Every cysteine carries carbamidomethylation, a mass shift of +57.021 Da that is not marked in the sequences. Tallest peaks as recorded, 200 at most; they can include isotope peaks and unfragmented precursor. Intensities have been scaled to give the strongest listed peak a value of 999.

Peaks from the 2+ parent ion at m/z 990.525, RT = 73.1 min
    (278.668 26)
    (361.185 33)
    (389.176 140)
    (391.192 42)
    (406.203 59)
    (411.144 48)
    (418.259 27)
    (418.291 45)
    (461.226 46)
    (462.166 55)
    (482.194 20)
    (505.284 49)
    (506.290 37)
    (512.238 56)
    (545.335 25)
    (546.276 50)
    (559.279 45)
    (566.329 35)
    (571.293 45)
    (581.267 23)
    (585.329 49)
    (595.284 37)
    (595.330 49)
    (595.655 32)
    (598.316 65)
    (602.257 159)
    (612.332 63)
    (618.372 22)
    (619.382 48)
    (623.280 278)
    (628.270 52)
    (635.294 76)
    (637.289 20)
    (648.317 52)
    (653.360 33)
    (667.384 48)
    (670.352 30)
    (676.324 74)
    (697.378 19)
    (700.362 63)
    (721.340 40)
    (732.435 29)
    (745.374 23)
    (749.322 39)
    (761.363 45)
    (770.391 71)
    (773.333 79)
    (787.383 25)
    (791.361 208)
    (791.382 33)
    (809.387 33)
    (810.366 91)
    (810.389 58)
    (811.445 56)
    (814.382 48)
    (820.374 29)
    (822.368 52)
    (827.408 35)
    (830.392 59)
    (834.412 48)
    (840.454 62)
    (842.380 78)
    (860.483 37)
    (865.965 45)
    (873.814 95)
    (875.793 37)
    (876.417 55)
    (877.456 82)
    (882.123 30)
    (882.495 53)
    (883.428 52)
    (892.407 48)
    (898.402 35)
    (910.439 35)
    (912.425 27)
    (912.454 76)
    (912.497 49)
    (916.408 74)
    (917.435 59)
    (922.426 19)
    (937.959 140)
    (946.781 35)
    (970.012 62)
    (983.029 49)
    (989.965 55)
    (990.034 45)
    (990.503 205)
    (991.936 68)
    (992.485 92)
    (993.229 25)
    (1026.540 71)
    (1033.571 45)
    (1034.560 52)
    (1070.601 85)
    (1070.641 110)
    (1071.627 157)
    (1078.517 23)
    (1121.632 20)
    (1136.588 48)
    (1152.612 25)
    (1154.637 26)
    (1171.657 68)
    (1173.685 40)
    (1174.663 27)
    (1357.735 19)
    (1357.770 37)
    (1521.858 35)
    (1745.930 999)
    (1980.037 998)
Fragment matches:
418.259,y4
618.372,y6
732.435,y7
860.483,y8
1070.601,y10
1171.657,y11
1357.770,y13
1745.930,y16
623.280,b5
809.387,b7
910.439,b8
1154.637,y11-NH3
791.382,b7-H2O
892.407,b8-H2O
595.284,a5
1980.037,precursor
566.329,internal PLQNL
653.360,internal PLQNLS
676.324,internal PQYSVT
Suggested sequence: SFPQYSVTPLQNLSSLAK (strong)
Mods: none
Elemental formula: C90H142N22O28
Calculated mass: 1979.0364 Da
Explained intensity: 37%
Cleavages seen: 8 of 17
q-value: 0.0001

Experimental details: Digestion of the proteins employed trypsin.